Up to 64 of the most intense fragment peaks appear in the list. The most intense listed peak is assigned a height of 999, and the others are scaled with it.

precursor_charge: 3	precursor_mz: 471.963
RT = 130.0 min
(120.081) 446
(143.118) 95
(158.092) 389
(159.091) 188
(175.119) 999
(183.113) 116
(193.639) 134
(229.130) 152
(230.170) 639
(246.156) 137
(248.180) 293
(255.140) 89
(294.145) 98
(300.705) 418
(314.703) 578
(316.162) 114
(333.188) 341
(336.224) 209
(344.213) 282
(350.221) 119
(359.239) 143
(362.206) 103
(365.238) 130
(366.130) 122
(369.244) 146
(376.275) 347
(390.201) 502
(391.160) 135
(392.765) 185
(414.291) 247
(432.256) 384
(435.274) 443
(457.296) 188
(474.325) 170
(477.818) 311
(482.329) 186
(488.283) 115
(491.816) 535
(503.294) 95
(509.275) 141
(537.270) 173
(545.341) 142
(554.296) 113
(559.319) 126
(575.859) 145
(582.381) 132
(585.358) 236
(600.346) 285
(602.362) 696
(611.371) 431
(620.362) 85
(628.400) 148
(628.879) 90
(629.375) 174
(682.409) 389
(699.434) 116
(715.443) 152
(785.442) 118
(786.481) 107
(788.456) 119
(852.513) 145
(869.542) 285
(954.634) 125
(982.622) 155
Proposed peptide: [+229.1629]-RLEALGLVSAR, probability 99%
Formula: C59[13C]4H113N18[15N]O17
Share of listed intensity explained: 54%
Bonds covered: 9 of 10
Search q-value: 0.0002
Protein: Ras GTPase-activating-like protein IQGAP3 (IQGAP3, Q86VI3)
Taxon: Homo sapiens
Observed mass: 1412.867 Da
Annotated peaks:
175.119 → y1
246.156 → y2
333.188 → y3
432.256 → y4
545.341 → y5
602.362 → y6
715.443 → y7
786.481 → y8
193.639 → b1(2+)
628.400 → b3
314.703 → b3(2+)
699.434 → b4
350.221 → b4(2+)
869.542 → b6
435.274 → b6(2+)
982.622 → b7
491.816 → b7(2+)
158.092 → y1-NH3
229.130 → y2-NH3
316.162 → y3-NH3
482.329 → b2-NH3
611.371 → b3-NH3
682.409 → b4-NH3
852.513 → b6-NH3
575.859 → b9-H2O(2+)
954.634 → a7
230.170 → tag ion

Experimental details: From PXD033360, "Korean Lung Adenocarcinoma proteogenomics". Source organism: Homo sapiens. Digested with trypsin. Tandem mass spectra were obtained on Q Exactive by means of HCD fragmentation.